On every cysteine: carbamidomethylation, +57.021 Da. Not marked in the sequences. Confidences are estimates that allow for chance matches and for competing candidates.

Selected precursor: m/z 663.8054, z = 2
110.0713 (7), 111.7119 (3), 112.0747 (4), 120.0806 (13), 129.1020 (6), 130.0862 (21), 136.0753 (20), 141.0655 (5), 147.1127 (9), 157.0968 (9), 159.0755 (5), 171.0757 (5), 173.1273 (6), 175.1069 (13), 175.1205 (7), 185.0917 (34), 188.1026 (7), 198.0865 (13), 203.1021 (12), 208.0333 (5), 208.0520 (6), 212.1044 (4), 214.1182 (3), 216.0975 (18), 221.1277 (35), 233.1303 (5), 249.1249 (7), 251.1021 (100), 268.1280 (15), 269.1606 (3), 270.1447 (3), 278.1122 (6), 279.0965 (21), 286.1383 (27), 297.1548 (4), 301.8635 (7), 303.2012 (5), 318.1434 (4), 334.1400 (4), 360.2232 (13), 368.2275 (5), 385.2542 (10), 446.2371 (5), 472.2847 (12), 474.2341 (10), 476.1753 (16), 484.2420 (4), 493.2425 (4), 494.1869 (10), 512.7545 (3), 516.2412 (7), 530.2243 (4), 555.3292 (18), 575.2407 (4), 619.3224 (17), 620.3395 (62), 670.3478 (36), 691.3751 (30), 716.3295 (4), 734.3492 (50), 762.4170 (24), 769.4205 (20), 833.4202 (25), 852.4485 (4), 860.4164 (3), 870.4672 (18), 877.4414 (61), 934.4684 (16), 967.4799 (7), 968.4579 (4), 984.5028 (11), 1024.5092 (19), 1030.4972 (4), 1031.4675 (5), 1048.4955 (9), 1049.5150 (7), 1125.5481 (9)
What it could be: {"DYNTVDM(+15.99)SPLR": "99%"}
Precursor mass error: +3.1 ppm | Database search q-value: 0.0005 | Observed mass: 1325.596 Da | Residues whose order the peaks leave open: D1-Y2, P9-L10
Peak identities: 136.0753 imm. Y | 175.1205 y1+ | 251.1021 a2+ | 279.0965 b2+ | 368.2275 y3-NH3+ | 385.2542 y3+ | 472.2847 y4+ | 476.1753 b4-H2O+ | 494.1869 b4+ | 516.2412 y9-NH3++ | 575.2407 b5-H2O+ | 619.3224 y5+ | 670.3478 y6-CH4SO+ | 716.3295 y6-H2O+ | 734.3492 y6+ | 769.4205 y7-CH4SO+ | 833.4202 y7+ | 870.4672 y8-CH4SO+ | 934.4684 y8+ | 984.5028 y9-CH4SO+ | 1030.4972 y9-H2O+ | 1031.4675 y9-NH3+ | 1048.4955 y9+

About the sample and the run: Digestion enzyme: trypsin. Note that the data were acquired on Q Exactive with HCD fragmentation.